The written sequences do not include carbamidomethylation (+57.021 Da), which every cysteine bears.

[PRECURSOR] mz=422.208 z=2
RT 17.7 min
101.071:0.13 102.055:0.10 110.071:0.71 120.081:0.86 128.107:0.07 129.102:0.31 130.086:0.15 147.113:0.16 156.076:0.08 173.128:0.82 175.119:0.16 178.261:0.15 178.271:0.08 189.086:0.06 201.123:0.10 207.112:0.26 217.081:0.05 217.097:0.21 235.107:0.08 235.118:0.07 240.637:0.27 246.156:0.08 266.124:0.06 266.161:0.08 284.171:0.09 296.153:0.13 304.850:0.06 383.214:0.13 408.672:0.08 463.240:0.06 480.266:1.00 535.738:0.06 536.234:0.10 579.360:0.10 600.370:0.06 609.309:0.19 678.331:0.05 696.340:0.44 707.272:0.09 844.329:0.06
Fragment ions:
y1 175.119
y2 246.156
y3 383.214
y4 480.266
y4²⁺ 240.637
y5 609.309
y6 696.340
b2 235.107
y4-NH3 463.240
y5-H2O²⁺ 296.153
y6-H2O 678.331
b2-H2O 217.097
a2 207.112
int. SE-CO 189.086
int. SE 217.081
int. PH 235.118
imm E 102.055
imm H 110.071
imm F 120.081
Putative IDs:
* FSEPHAR | 0.99
Calculated monoisotopic mass: 842.4035 Da
Share of listed intensity explained: 63%
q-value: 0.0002
Observed mass: 842.401 Da

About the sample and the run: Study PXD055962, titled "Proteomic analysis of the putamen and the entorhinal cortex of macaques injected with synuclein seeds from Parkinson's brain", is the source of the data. Conditions of this sample: organism: Papio (baboon). Digest: trypsin. Acquisition details: instrument Orbitrap Fusion Lumos, fragmentation HCD.